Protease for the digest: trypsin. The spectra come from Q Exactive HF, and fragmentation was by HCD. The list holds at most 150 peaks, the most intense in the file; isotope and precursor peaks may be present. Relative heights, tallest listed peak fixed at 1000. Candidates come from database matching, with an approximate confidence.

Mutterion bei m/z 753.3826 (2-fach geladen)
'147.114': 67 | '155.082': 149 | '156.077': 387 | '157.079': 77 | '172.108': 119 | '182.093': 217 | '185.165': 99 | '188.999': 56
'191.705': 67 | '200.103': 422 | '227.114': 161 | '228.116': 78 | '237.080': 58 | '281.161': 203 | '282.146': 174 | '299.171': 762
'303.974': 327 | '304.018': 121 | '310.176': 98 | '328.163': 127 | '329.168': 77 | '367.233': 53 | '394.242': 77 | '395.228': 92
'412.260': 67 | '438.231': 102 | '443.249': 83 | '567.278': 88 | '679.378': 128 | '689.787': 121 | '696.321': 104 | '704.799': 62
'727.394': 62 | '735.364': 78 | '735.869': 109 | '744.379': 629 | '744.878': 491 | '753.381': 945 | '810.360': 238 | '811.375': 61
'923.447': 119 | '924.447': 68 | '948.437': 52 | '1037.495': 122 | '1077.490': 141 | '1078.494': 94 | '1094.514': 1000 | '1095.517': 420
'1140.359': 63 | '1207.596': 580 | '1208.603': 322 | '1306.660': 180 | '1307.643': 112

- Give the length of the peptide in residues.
  Peptide length = 13 residues.

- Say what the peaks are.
  147.114,y(1)
172.108,a(2)
182.093,b(2)-H2O
200.103,b(2)
281.161,b(3)-H2O
282.146,b(3)-NH3
299.171,b(3)
310.176,y(2)
394.242,b(4)-H2O
395.228,b(4)-NH3
412.260,b(4)
438.231,y(3)
567.278,y(4)
679.378,b(7)-NH3
696.321,y(5)
744.379,p-H2O++
744.878,p-H2O++ M+1
753.381,p++
810.360,y(6)
923.447,y(7)
924.447,y(7) M+1
1037.495,y(8)
1077.490,y(9)-NH3
1078.494,y(9)-NH3 M+1
1094.514,y(9)
1095.517,y(9) M+1
1207.596,y(10)
1208.603,y(10) M+1
1306.660,y(11)

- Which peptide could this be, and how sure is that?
    QAVIGNLNEEQYK, secure, 99%

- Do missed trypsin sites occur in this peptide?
  Zero missed sites.

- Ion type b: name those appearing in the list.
  b2, b3 and b4.

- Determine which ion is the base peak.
  The peak at m/z 1094.514 belongs to y(9), i.e. the last 9 residues (GNLNEEQYK), charge 1+.